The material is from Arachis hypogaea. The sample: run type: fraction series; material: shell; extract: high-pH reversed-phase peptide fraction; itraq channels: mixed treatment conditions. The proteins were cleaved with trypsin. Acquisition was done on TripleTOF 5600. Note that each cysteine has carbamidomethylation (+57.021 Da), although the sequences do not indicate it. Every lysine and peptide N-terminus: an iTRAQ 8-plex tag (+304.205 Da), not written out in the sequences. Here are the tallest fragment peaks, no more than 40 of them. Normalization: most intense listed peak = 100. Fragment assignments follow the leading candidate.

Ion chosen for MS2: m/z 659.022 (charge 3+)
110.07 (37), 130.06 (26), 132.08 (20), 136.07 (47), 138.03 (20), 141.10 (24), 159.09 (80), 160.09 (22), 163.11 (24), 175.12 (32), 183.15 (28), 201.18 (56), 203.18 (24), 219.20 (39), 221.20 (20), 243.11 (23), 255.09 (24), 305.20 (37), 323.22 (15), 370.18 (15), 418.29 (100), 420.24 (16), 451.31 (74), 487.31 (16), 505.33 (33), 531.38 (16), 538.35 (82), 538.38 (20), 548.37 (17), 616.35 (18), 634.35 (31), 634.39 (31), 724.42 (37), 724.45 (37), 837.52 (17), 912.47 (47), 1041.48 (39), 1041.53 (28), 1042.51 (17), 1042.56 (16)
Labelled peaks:
Y immonium: 136.07
W immonium: 159.09
W immonium isotope: 160.09
b1: 418.29
y1: 451.31
b2-H2O: 487.31
b2: 505.33
y2: 538.35
b3-H2O: 616.35
y3: 724.42
y4: 837.52
b5: 912.47
Best candidate: ISEYDEPLWSK, probability 0.99
PTMs: only the fixed ones; Chemical formula: C77[13C]14H139N19[15N]2O27; Calculated mass: 1974.0560 Da; Matched intensity: 44%; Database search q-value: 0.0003; Order not shown by the fragments: E3-D5, E6-P7